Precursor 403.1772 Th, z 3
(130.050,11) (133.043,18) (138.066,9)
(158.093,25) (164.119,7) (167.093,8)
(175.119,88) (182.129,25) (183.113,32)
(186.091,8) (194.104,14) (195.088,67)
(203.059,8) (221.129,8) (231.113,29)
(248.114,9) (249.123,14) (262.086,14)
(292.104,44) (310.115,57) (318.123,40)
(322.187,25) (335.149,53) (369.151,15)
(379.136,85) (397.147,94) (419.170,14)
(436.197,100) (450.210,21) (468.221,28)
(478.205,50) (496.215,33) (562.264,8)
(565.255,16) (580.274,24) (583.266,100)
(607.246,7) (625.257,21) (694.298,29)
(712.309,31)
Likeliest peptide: HGDSVEFTC[Carbamidomethyl]R
Probability: 0.99
Monoisotopic mass: 1206.5088 Da | Bonds covered: 8 of 9 | Source protein: Complement factor H (CFH, F7E3H8) | Measured neutral mass: 1206.510 Da | Order taken from the database: H1-G2
Ion assignments:
133.043  C(cam) immonium
158.093  y1-NH3+
167.093  a2+
175.119  y1+
195.088  b2+
221.129  int. FT-CO
231.113  int. FT-H2O
249.123  int. FT
262.086  int. TC[Carbamidomethyl]
292.104  b3-H2O+
310.115  b3+
318.123  y2-NH3+
335.149  y2+
369.151  a4+
379.136  b4-H2O+
397.147  b4+
419.170  y3-NH3+
436.197  y3+
468.221  a5+
478.205  b5-H2O+
496.215  b5+
565.255  y4-H2O+
583.266  y4+
607.246  b6-H2O+
625.257  b6+
694.298  y5-H2O+
712.309  y5+

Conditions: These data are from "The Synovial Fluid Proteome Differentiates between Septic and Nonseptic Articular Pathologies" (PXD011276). Sample source (organism): Equus caballus. The sample: material: synovial fluid; health: osteoarthritis; extract: ProteoMiner low-abundance protein enrichment, on-bead tryptic digest. The proteins underwent trypsin digestion. For these measurements the instrument was Q Exactive.